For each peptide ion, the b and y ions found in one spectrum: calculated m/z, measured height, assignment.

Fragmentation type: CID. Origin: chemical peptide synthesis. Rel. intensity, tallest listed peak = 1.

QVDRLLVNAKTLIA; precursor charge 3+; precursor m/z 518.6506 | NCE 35
m=203.139 h=0.10 y2
m=228.134 h=0.07 b2
m=306.677 h=0.03 b5++
m=316.223 h=0.07 y3
m=343.161 h=0.10 b3
m=363.219 h=0.21 b6++
m=365.727 h=0.10 y7++
m=412.753 h=0.38 b7++
m=415.261 h=0.24 y8++
m=417.271 h=0.17 y4
m=469.775 h=0.21 b8++
m=471.803 h=0.14 y9++
m=499.262 h=0.14 b4
m=505.293 h=0.28 b9++
m=528.345 h=0.14 y10++
m=545.366 h=0.21 y5
m=569.341 h=0.07 b10++
m=606.395 h=0.07 y11++
m=612.346 h=0.14 b5
m=616.403 h=0.28 y6
m=619.864 h=0.10 b11++
m=663.909 h=0.83 y12++
m=676.406 h=0.86 b12++
m=713.443 h=0.10 y13++
m=725.430 h=0.34 b6
m=730.446 h=0.69 y7
m=732.948 h=1.00 b13++
m=824.499 h=0.21 b7
m=829.514 h=0.21 y8
m=938.542 h=0.07 b8
m=1009.579 h=0.10 b9

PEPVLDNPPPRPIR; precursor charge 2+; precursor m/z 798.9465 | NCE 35
m=324.155 h=0.02 b3
m=385.256 h=0.05 y3
m=416.761 h=0.04 y7++
m=423.224 h=0.03 b4
m=473.783 h=0.57 y8++
m=531.296 h=0.02 y9++
m=536.308 h=0.05 b5
m=587.838 h=0.03 y10++
m=606.822 h=0.01 b11++
m=637.372 h=0.01 y11++
m=638.410 h=0.03 y5
m=651.335 h=0.28 b6
m=655.349 h=0.01 b12++
m=685.899 h=1.00 y12++
m=711.891 h=0.01 b13++
m=735.462 h=0.11 y6
m=750.420 h=0.04 y13++
m=765.378 h=0.07 b7
m=832.515 h=0.23 y7
m=862.430 h=0.01 b8
m=946.558 h=0.60 y8
m=959.483 h=0.01 b9
m=1061.585 h=0.02 y9
m=1174.669 h=0.01 y10
m=1212.637 h=0.04 b11
m=1422.774 h=0.06 b13

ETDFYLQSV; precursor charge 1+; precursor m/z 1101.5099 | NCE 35
m=333.177 h=0.02 y3
m=446.261 h=0.07 y4
m=493.193 h=0.03 b4
m=609.324 h=0.12 y5
m=656.256 h=0.26 b5
m=756.393 h=0.05 y6
m=769.340 h=0.68 b6
m=871.420 h=0.04 y7
m=897.399 h=1.00 b7
m=984.431 h=0.73 b8

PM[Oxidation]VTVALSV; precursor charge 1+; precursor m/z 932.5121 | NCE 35
m=344.164 h=0.59 b3
m=445.212 h=0.15 b4
m=488.308 h=0.04 y5
m=544.280 h=0.36 b5
m=589.356 h=0.05 y6
m=615.317 h=0.60 b6
m=688.424 h=0.05 y7
m=728.401 h=1.00 b7
m=815.433 h=0.88 b8

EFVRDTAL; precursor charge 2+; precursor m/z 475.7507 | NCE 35
m=203.139 h=0.64 y2
m=277.118 h=0.14 b2
m=304.187 h=0.05 y3
m=374.685 h=0.05 b6++
m=376.187 h=0.09 b3
m=410.203 h=1.00 b7++
m=411.229 h=0.27 y7++
m=419.214 h=0.27 y4
m=532.288 h=0.05 b4
m=575.315 h=0.59 y5
m=647.315 h=0.05 b5
m=674.383 h=0.45 y6
m=748.362 h=0.23 b6
m=819.400 h=0.77 b7

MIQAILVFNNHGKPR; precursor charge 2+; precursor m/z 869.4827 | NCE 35
m=272.172 h=0.12 y2
m=373.190 h=0.14 b3
m=400.267 h=0.06 y3
m=444.228 h=0.30 b4
m=457.288 h=0.18 y4
m=534.789 h=0.01 y9++
m=557.312 h=0.21 b5
m=591.331 h=0.06 y10++
m=594.347 h=0.17 y5
m=641.342 h=0.04 b11++
m=647.873 h=0.09 y11++
m=670.396 h=0.19 b6
m=683.391 h=0.14 y12++
m=708.390 h=0.16 y6
m=747.420 h=0.32 y13++
m=769.464 h=0.13 b7
m=803.962 h=0.07 y14++
m=822.433 h=0.38 y7
m=916.532 h=0.05 b8
m=969.501 h=1.00 y8
m=1030.575 h=0.01 b9
m=1068.570 h=0.80 y9
m=1144.618 h=0.02 b10
m=1181.654 h=0.95 y10
m=1281.677 h=0.12 b11
m=1294.738 h=0.17 y11
m=1338.699 h=0.09 b12
m=1365.775 h=0.11 y12
m=1466.794 h=0.36 b13
m=1493.833 h=0.03 y13

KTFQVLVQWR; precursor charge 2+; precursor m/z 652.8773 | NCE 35
m=230.150 h=0.04 b2
m=359.218 h=0.03 b6++
m=361.198 h=0.17 y2
m=377.218 h=0.08 b3
m=464.772 h=0.03 y7++
m=472.782 h=0.06 b8++
m=489.257 h=0.39 y3
m=505.277 h=0.07 b4
m=538.306 h=0.04 y8++
m=565.821 h=0.03 b9++
m=588.325 h=0.64 y4
m=604.345 h=0.29 b5
m=701.409 h=1.00 y5
m=717.429 h=0.26 b6
m=800.478 h=0.68 y6
m=816.498 h=0.28 b7
m=928.536 h=0.43 y7
m=944.556 h=0.12 b8
m=1075.605 h=0.81 y8
m=1130.636 h=0.10 b9
m=1176.652 h=0.76 y9

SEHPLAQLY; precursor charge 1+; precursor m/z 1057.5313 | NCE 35
m=354.141 h=0.05 b3
m=451.194 h=0.01 b4
m=564.278 h=0.12 b5
m=607.345 h=0.05 y5
m=635.315 h=0.27 b6
m=704.398 h=0.53 y6
m=763.373 h=0.53 b7
m=841.457 h=0.18 y7
m=876.457 h=1.00 b8

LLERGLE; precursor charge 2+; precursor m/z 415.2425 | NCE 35
m=148.060 h=0.12 y1
m=227.175 h=0.31 b2
m=261.145 h=0.02 y2
m=318.166 h=0.02 y3
m=341.716 h=0.07 b6++
m=356.218 h=0.05 b3
m=358.701 h=0.03 y6++
m=474.267 h=0.07 y4
m=512.319 h=0.05 b4
m=569.341 h=0.04 b5
m=603.310 h=1.00 y5
m=682.425 h=0.37 b6
m=716.394 h=0.10 y6

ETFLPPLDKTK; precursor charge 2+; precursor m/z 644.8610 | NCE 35
m=376.255 h=0.02 y3
m=378.166 h=0.13 b3
m=456.282 h=0.01 y8++
m=491.282 h=0.08 y4
m=529.816 h=0.06 y9++
m=580.340 h=0.05 y10++
m=701.419 h=0.05 y6
m=798.472 h=1.00 y7
m=911.556 h=0.07 y8
m=913.467 h=0.02 b8
m=1058.625 h=0.03 y9

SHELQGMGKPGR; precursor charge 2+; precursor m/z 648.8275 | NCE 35
m=225.098 h=0.49 b2
m=326.656 h=0.01 b6++
m=329.193 h=0.82 y3
m=354.141 h=0.56 b3
m=392.176 h=0.02 b7++
m=415.719 h=0.02 y8++
m=420.687 h=0.06 b8++
m=457.288 h=0.13 y4
m=467.225 h=0.35 b4
m=472.261 h=0.04 y9++
m=484.735 h=0.12 b9++
m=514.310 h=0.40 y5
m=533.261 h=0.05 b10++
m=536.782 h=0.22 y10++
m=561.772 h=0.06 b11++
m=595.283 h=1.00 b5
m=605.311 h=0.25 y11++
m=645.350 h=0.03 y6
m=652.305 h=0.02 b6
m=702.372 h=0.78 y7
m=783.345 h=0.39 b7
m=830.430 h=0.60 y8
m=840.367 h=0.18 b8
m=943.514 h=0.71 y9
m=968.462 h=0.57 b9
m=1065.515 h=0.03 b10
m=1072.557 h=0.52 y10
m=1122.536 h=0.04 b11

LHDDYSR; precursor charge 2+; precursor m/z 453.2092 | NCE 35
m=175.119 h=0.02 y1
m=251.150 h=0.53 b2
m=262.151 h=0.01 y2
m=366.177 h=0.07 b3
m=396.667 h=1.00 y6++
m=425.214 h=0.14 y3
m=481.204 h=0.07 b4
m=540.241 h=0.11 y4
m=644.267 h=0.02 b5
m=655.268 h=0.96 y5
m=731.299 h=0.02 b6
m=792.327 h=0.02 y6